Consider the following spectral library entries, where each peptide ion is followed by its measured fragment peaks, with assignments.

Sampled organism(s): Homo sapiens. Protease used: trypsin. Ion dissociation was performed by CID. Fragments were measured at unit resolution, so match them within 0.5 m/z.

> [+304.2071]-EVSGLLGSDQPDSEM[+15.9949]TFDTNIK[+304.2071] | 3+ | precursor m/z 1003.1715
mass: 1279.56; height: 1.000; id: b21++
mass: 1290.69; height: 0.672; id: b10+
mass: 859.94; height: 0.512
mass: 971.53; height: 0.506
mass: 1280.06; height: 0.498
mass: 451.31; height: 0.481; id: y1+
mass: 1291.67; height: 0.473; id: b10+ 13C
mass: 903.57; height: 0.461; id: b6+
mass: 894.57; height: 0.431; id: y5+
mass: 859.39; height: 0.416; id: y12++
mass: 1279.06; height: 0.404
mass: 904.56; height: 0.255; id: b6+ 13C
mass: 564.45; height: 0.237; id: y2+
mass: 790.44; height: 0.236; id: b5+
mass: 985.52; height: 0.233
mass: 991.82; height: 0.183
mass: 1166.04; height: 0.183
mass: 678.48; height: 0.180; id: y3+
mass: 1053.43; height: 0.177; id: y16++
mass: 779.47; height: 0.174; id: y4+
mass: 1162.68; height: 0.156; id: b9+
mass: 895.54; height: 0.146; id: y5+ 13C
mass: 1041.59; height: 0.141; id: y6+
mass: 798.41; height: 0.136
mass: 860.52; height: 0.135
mass: 850.90; height: 0.131
mass: 970.55; height: 0.131
mass: 991.48; height: 0.129
mass: 1292.69; height: 0.121
mass: 791.45; height: 0.121; id: b5+ 13C
mass: 970.97; height: 0.120
mass: 1052.92; height: 0.120
mass: 1270.57; height: 0.118
mass: 1047.61; height: 0.117; id: b8+
mass: 1048.59; height: 0.113
mass: 850.35; height: 0.107
mass: 971.97; height: 0.107
mass: 799.50; height: 0.107
mass: 851.42; height: 0.104
mass: 1718.79; height: 0.104; id: b14+
mass: 1271.05; height: 0.103
mass: 1142.60; height: 0.100; id: y7+
mass: 1280.79; height: 0.098
mass: 452.36; height: 0.095; id: y1+ 13C
mass: 1109.98; height: 0.093; id: y17++
mass: 1280.42; height: 0.092
mass: 1289.67; height: 0.092; id: y8+
mass: 982.49; height: 0.091
mass: 1163.63; height: 0.090; id: b9+ 13C
mass: 984.47; height: 0.090
mass: 1208.69; height: 0.090
mass: 960.56; height: 0.089; id: b7+
mass: 780.45; height: 0.087; id: y4+ 13C
mass: 976.02; height: 0.084
mass: 975.46; height: 0.083
mass: 982.09; height: 0.083
mass: 994.46; height: 0.083
mass: 1207.63; height: 0.083
mass: 1270.03; height: 0.083
mass: 961.56; height: 0.082
mass: 986.57; height: 0.082
mass: 985.96; height: 0.081
mass: 1103.62; height: 0.080
mass: 905.46; height: 0.079
Conf.: confident

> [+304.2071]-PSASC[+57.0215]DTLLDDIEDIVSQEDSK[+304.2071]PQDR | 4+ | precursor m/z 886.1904
mass: 515.25; height: 1.000; id: y4+
mass: 1004.09; height: 0.684
mass: 1004.49; height: 0.399
mass: 868.42; height: 0.346
mass: 516.25; height: 0.300; id: y4+ 13C
mass: 1004.93; height: 0.281
mass: 1025.45; height: 0.254; id: b16++
mass: 502.30; height: 0.223
mass: 975.95; height: 0.219
mass: 747.40; height: 0.199; id: y10++
mass: 1025.98; height: 0.174
mass: 869.40; height: 0.158
mass: 975.46; height: 0.135; id: y14++ or b15++
mass: 747.98; height: 0.130
mass: 1197.53; height: 0.120; id: b19++
mass: 560.24; height: 0.117; id: b3+
mass: 1024.93; height: 0.115
mass: 976.44; height: 0.115
mass: 1010.24; height: 0.102
mass: 1198.00; height: 0.099
mass: 503.27; height: 0.097
mass: 961.45; height: 0.096
mass: 1204.10; height: 0.096; id: y18++
mass: 797.87; height: 0.094
mass: 797.33; height: 0.091
mass: 1010.80; height: 0.088
mass: 1147.50; height: 0.087; id: y17++
mass: 703.93; height: 0.087; id: y9++
mass: 617.40; height: 0.085
mass: 388.23; height: 0.081
mass: 1204.59; height: 0.079
mass: 1255.03; height: 0.079
mass: 796.83; height: 0.077
mass: 1397.70; height: 0.076
mass: 853.43; height: 0.075
mass: 868.97; height: 0.068
mass: 1298.42; height: 0.068
mass: 575.23; height: 0.065
mass: 639.80; height: 0.064; id: y8++
mass: 451.28; height: 0.062
mass: 874.46; height: 0.062
mass: 1068.98; height: 0.062
mass: 911.99; height: 0.060
mass: 1026.44; height: 0.059
mass: 1060.52; height: 0.058
mass: 1069.47; height: 0.058
mass: 804.46; height: 0.058
mass: 358.19; height: 0.057
mass: 517.21; height: 0.056
mass: 746.36; height: 0.055
mass: 1297.64; height: 0.054
mass: 625.26; height: 0.052
mass: 853.86; height: 0.052
mass: 1136.52; height: 0.052; id: b8+
mass: 1137.52; height: 0.050
mass: 1009.86; height: 0.050
mass: 1398.68; height: 0.049
mass: 874.77; height: 0.048
mass: 517.75; height: 0.045
mass: 1254.51; height: 0.045; id: b20++
mass: 867.28; height: 0.044
mass: 919.79; height: 0.044
mass: 704.37; height: 0.044
mass: 1146.99; height: 0.044
Conf.: confident

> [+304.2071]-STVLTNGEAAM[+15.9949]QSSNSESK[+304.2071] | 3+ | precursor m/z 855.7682
mass: 806.50; height: 1.000; id: b5+
mass: 904.51; height: 0.752
mass: 807.51; height: 0.458; id: b5+ 13C
mass: 844.29; height: 0.424
mass: 538.35; height: 0.415; id: y2+
mass: 905.43; height: 0.319
mass: 805.91; height: 0.306; id: b13++
mass: 754.44; height: 0.228; id: y4+
mass: 1248.69; height: 0.212; id: b10+
mass: 1106.62; height: 0.201; id: b8+
mass: 451.34; height: 0.194; id: y1+
mass: 667.46; height: 0.191; id: y3+
mass: 1042.52; height: 0.188; id: y7+
mass: 949.94; height: 0.186; id: b16++
mass: 838.44; height: 0.180
mass: 1177.63; height: 0.175; id: b9+
mass: 955.51; height: 0.173; id: y6+
mass: 705.48; height: 0.156; id: b4+
mass: 834.66; height: 0.151
mass: 592.39; height: 0.135; id: b3+
mass: 846.90; height: 0.132
mass: 950.43; height: 0.114
mass: 920.59; height: 0.112; id: b6+
mass: 843.69; height: 0.108
mass: 868.47; height: 0.104; id: y5+
mass: 838.00; height: 0.103
mass: 650.36; height: 0.103; id: y3-NH3+ or y9-H2O++
mass: 1395.70; height: 0.101; id: b11+
mass: 846.41; height: 0.089
mass: 1249.63; height: 0.086; id: b10+ 13C
mass: 624.81; height: 0.085; id: b10++
mass: 837.67; height: 0.085
mass: 823.36; height: 0.083; id: y13++
mass: 698.37; height: 0.080; id: b11++
mass: 789.50; height: 0.080
mass: 1178.61; height: 0.075; id: b9+ 13C
mass: 762.39; height: 0.075; id: b12++
mass: 1005.94; height: 0.075
mass: 1107.58; height: 0.075; id: b8+ 13C
mass: 589.35; height: 0.069; id: b9++
mass: 1049.45; height: 0.065
mass: 1043.48; height: 0.065; id: y7+ 13C
mass: 736.48; height: 0.063; id: y4-H2O+
mass: 847.45; height: 0.062
mass: 659.33; height: 0.062; id: y9++
mass: 1170.56; height: 0.062; id: y8+
mass: 539.30; height: 0.061; id: y2+ 13C
mass: 797.44; height: 0.061
mass: 730.38; height: 0.060; id: y11++
mass: 837.36; height: 0.059
mass: 1006.48; height: 0.058
mass: 988.60; height: 0.058
mass: 1005.46; height: 0.058; id: b17-H2O++
mass: 956.48; height: 0.058; id: y6+ 13C
mass: 675.38; height: 0.057
mass: 489.40; height: 0.056
mass: 938.42; height: 0.054; id: y6-NH3+
mass: 828.81; height: 0.053
mass: 418.27; height: 0.053
mass: 1025.54; height: 0.053; id: y7-NH3+
mass: 777.38; height: 0.053
mass: 921.53; height: 0.052; id: b6+ 13C
mass: 823.91; height: 0.052
mass: 832.42; height: 0.049
Conf.: confident

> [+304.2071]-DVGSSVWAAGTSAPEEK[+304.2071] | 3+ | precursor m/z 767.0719
mass: 806.47; height: 1.000; id: y4+
mass: 738.36; height: 0.652; id: b13-H2O++
mass: 668.41; height: 0.405; id: b11++
mass: 738.89; height: 0.386
mass: 807.47; height: 0.234; id: y4+ 13C
mass: 702.83; height: 0.226; id: b12-H2O++
mass: 729.36; height: 0.201
mass: 693.80; height: 0.184
mass: 877.51; height: 0.172; id: y5+
mass: 755.01; height: 0.124
mass: 729.95; height: 0.108
mass: 749.32; height: 0.108
mass: 755.48; height: 0.106
mass: 589.34; height: 0.103; id: b9++
mass: 451.33; height: 0.101; id: y1+
mass: 703.37; height: 0.100
mass: 403.76; height: 0.099; id: y4++
mass: 668.99; height: 0.089
mass: 694.29; height: 0.074
mass: 617.84; height: 0.073; id: b10++
mass: 747.35; height: 0.072; id: b13++
mass: 746.35; height: 0.068
mass: 757.87; height: 0.065
mass: 553.81; height: 0.064
mass: 758.50; height: 0.063
mass: 805.48; height: 0.062
mass: 746.86; height: 0.062
mass: 964.47; height: 0.060; id: y6+
mass: 580.41; height: 0.057; id: y2+
mass: 792.81; height: 0.056
mass: 739.44; height: 0.056
mass: 659.31; height: 0.053
mass: 878.52; height: 0.047; id: y5+ 13C
mass: 737.86; height: 0.047
mass: 849.45; height: 0.046; id: b6+
mass: 747.88; height: 0.046
mass: 1177.58; height: 0.044; id: b9+
mass: 589.95; height: 0.042
mass: 1493.73; height: 0.041; id: b13+
mass: 618.30; height: 0.040
mass: 728.92; height: 0.040
mass: 710.36; height: 0.038
mass: 792.37; height: 0.036
mass: 654.59; height: 0.035
mass: 1106.53; height: 0.035; id: b8+
mass: 740.37; height: 0.034
mass: 745.54; height: 0.034
mass: 518.27; height: 0.033
mass: 676.90; height: 0.032
mass: 508.36; height: 0.030
mass: 667.76; height: 0.030
mass: 552.85; height: 0.028
mass: 703.91; height: 0.028
mass: 439.27; height: 0.026; id: y5++
mass: 897.91; height: 0.025
mass: 1035.54; height: 0.024; id: b7+
mass: 637.38; height: 0.024
mass: 1104.60; height: 0.023
mass: 679.41; height: 0.023
mass: 737.03; height: 0.022
mass: 752.75; height: 0.022
mass: 1025.54; height: 0.022
mass: 732.27; height: 0.021
mass: 788.47; height: 0.021; id: y4-H2O+
Conf.: confident